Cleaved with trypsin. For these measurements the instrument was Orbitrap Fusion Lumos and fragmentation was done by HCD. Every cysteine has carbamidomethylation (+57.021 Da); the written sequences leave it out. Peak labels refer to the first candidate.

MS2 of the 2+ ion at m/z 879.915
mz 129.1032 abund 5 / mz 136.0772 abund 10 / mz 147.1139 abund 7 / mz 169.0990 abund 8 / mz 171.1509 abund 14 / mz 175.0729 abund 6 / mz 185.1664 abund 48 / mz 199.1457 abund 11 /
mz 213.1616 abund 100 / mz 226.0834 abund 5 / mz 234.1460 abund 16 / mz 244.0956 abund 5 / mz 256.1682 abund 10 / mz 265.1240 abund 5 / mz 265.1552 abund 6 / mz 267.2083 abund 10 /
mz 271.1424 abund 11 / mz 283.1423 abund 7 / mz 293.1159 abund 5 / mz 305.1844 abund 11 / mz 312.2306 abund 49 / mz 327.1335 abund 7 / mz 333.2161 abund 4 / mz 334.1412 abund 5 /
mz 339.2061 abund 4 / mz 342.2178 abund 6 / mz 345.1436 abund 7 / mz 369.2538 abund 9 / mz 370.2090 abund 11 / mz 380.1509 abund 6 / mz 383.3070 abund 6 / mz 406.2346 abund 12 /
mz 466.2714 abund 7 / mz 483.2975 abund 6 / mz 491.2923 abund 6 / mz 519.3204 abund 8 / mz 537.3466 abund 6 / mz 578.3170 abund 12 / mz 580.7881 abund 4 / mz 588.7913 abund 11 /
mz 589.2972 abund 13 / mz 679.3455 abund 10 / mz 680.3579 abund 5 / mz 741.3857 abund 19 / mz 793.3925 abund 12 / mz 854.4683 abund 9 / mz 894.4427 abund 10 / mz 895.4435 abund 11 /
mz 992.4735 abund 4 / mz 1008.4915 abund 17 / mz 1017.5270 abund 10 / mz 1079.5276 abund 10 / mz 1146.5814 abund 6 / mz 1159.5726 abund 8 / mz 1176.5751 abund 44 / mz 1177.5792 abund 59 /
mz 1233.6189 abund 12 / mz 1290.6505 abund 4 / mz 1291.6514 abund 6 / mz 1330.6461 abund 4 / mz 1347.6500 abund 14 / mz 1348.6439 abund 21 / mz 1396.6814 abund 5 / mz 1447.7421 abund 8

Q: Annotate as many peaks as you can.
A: 147.1139 y1 +K | 234.1460 y2 +S | 333.2161 y3 +V | 491.2923 y5 +GT | 578.3170 y6 +S | 741.3857 y7 +Y | 854.4683 y8 +I | 1017.5270 y9 +Y | 1146.5814 y10 +E | 1233.6189 y11 +S | 1396.6814 y12 +Y | 175.0729 b2 +SS | 129.1032 y1-H2O | 244.0956 b3-H2O | 345.1436 b4-H2O | 136.0772 immonium Y

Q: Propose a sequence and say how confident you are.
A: SSSTYSEYIYSGTVSK - 0.99
Further peaks fit a co-eluting peptide: VIVVGNPANTNCLTASK/2 at m/z 879.47, with 213.1616 b2 | 305.1844 y3 | 312.2306 b3 | 406.2346 y4 | 519.3204 y5 | 679.3455 y6 | 793.3925 y7 | 894.4427 y8 | 1008.4915 y9 | 1079.5276 y10 | 1176.5751 y11 | 1347.6500 y13